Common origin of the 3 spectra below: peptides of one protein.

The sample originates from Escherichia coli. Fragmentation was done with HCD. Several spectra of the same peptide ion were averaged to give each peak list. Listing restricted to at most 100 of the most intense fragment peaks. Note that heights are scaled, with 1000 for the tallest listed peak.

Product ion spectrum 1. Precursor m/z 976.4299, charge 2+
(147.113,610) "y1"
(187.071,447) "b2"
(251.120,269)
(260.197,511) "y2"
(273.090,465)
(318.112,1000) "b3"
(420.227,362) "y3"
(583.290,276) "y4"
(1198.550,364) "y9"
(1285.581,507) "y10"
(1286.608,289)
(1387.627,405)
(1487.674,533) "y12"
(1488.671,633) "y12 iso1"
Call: DAMFTTSSENREYC[Carbamidomethyl]IK
Confidence: 99%

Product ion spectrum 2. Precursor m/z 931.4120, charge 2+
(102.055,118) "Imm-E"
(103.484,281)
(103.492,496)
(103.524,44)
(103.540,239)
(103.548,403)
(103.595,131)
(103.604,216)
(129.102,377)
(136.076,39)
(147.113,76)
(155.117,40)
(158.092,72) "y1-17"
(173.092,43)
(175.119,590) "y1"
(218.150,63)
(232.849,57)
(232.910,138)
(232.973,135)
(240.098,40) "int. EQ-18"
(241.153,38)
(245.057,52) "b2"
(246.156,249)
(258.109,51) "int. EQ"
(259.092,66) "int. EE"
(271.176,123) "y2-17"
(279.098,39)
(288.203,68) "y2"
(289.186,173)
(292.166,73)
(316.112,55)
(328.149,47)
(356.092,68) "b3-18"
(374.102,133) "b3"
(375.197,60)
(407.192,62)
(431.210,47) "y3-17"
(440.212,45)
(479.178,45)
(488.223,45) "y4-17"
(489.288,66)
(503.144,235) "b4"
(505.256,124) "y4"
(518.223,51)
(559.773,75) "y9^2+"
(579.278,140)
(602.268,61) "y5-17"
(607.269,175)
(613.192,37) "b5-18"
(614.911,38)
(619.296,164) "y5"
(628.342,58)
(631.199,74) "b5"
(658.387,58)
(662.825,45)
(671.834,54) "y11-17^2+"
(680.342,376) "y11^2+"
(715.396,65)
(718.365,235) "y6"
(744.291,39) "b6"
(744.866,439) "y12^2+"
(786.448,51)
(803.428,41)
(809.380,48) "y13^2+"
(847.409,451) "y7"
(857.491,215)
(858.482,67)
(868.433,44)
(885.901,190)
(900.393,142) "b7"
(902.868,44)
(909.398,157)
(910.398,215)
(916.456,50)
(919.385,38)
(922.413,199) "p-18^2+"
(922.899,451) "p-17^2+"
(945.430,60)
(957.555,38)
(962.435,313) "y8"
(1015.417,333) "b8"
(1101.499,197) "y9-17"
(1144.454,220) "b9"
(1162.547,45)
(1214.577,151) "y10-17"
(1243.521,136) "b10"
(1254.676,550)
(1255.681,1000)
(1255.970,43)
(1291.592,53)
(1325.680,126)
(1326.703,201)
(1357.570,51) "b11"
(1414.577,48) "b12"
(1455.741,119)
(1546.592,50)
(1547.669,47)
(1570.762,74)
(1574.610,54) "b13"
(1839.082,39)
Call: C[Pyro-carbamidomethyl]TEEQIRDEVNGC[Carbamidomethyl]IR
Confidence: 99%

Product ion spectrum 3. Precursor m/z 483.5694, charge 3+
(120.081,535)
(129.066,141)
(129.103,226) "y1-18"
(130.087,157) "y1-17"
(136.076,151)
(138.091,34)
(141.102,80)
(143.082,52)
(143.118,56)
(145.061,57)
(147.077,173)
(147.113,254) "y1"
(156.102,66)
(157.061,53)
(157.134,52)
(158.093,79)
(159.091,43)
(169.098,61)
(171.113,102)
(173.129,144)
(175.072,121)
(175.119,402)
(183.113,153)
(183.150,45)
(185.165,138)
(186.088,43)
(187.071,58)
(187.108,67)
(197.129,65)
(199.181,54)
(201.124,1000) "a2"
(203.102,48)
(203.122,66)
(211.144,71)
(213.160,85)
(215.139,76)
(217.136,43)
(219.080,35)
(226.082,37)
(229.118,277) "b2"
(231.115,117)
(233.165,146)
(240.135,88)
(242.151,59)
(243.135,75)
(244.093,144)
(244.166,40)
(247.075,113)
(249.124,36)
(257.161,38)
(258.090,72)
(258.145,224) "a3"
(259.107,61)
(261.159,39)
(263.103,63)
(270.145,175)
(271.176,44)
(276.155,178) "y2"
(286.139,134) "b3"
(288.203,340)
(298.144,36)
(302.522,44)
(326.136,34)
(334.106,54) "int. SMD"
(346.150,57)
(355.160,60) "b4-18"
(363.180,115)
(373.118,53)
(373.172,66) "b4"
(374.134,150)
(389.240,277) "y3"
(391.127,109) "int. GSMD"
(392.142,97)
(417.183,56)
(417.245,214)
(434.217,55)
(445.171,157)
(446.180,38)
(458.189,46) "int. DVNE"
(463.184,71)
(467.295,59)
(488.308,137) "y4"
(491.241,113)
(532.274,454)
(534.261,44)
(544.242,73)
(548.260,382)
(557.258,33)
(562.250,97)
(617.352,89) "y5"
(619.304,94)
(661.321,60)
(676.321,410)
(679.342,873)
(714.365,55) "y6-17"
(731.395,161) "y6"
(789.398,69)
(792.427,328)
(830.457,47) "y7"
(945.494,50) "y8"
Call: DLGSMDVNEVIEK
Confidence: 99%

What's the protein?
Threonine--tRNA ligase (thrS, P0A8M3).

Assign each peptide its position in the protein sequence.
DAMFTTSSENREYCIK (315-330), CTEEQIRDEVNGCIR (388-402), DLGSMDVNEVIEK (615-627).

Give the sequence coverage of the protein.
That is 44 of 642 residues, so 7%.